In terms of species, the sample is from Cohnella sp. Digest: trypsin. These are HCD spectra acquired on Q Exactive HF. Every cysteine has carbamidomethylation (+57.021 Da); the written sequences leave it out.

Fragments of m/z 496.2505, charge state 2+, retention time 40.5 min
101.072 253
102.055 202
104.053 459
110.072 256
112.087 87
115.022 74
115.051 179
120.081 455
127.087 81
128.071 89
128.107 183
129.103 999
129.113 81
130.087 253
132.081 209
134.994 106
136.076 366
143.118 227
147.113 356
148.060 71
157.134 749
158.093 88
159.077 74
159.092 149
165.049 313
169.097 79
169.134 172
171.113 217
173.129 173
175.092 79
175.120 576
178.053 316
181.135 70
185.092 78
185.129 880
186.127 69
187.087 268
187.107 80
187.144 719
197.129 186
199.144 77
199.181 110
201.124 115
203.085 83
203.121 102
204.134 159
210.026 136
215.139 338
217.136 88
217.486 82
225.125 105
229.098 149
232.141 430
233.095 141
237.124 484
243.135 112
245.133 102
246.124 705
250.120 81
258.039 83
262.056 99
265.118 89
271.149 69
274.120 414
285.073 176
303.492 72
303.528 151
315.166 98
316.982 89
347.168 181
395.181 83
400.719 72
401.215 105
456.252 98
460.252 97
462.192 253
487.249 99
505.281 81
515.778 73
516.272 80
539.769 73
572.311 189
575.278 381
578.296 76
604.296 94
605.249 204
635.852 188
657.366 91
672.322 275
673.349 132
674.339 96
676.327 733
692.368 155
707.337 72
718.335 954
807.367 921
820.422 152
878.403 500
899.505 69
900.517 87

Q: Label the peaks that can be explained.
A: y1 +R at 175.120; y2 +G at 232.141; y3 +D at 347.168; y4 +D at 462.192; y5 +L at 575.278; y6 +T at 676.327; y7 +M at 807.367; y8 +A at 878.403; b2 +IA at 185.129; y1-NH3 at 158.093; y7-H2O++ at 395.181; a2 at 157.134; precursor-H2O++ at 487.249; immonium M at 104.053; immonium R-NH3 at 112.087; immonium R at 129.113

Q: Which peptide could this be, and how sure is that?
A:
1) IAMTLDDGR	confident, 99%

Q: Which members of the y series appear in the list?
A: y1, y2, y3, y4, y5, y6, y7 and y8.

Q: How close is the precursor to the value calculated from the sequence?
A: Error +6.1 ppm vs. calculated m/z 496.2475.